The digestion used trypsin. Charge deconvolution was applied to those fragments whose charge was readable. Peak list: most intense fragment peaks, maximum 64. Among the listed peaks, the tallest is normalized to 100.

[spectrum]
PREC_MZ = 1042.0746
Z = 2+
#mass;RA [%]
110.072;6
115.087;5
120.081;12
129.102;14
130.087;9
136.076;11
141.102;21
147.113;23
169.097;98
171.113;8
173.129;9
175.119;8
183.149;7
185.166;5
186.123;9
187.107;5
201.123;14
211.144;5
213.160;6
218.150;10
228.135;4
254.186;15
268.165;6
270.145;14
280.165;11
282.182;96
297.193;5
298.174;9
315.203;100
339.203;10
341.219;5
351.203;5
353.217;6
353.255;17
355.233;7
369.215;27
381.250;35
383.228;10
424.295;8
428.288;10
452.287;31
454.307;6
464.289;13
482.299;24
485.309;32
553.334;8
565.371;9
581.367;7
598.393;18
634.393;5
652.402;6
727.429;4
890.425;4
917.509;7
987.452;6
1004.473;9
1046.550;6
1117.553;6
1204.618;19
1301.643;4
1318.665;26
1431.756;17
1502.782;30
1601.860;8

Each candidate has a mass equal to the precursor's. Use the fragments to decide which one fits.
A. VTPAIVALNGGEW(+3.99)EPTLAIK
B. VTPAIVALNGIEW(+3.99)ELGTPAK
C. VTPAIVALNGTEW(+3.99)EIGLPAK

Answer: C

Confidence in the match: strong, 90%
Matched peaks:
* 129.102 = y(1)-H2O
* 130.087 = y(1)-NH3
* 141.102 = internal PA-CO
* 147.113 = y(1)
* 169.097 = internal PA
* 171.113 = internal VA
* 173.129 = a(2)
* 183.149 = internal LP-CO
* 185.166 = internal IV-CO
* 201.123 = b(2)
* 211.144 = internal LP
* 213.160 = internal IV
* 218.150 = y(2)
* 228.135 = internal LN
* 268.165 = internal GLP
* 270.145 = internal TPA
* 280.165 = b(3)-H2O
* 282.182 = internal PAI
* 297.193 = y(3)-H2O
* 298.174 = b(3)
* 315.203 = y(3)
* 339.203 = internal GLPA
* 341.219 = a(4)
* 351.203 = b(4)-H2O
* 355.233 = internal AIVA
* 369.215 = b(4)
* 381.250 = internal PAIV
* 383.228 = internal TPAI
* 428.288 = y(4)
* 452.287 = internal PAIVA
* 464.289 = b(5)-H2O
* 482.299 = b(5)
* 485.309 = y(5)
* 565.371 = internal PAIVAL
* 581.367 = b(6)
* 598.393 = y(6)
* 634.393 = b(7)-H2O
* 652.402 = b(7)
* 727.429 = y(7)
* 917.509 = y(8)
* 1046.550 = y(9)
* 1204.618 = y(11)
* 1301.643 = y(12)-NH3
* 1318.665 = y(12)
* 1431.756 = y(13)
* 1502.782 = y(14)
* 1601.860 = y(15)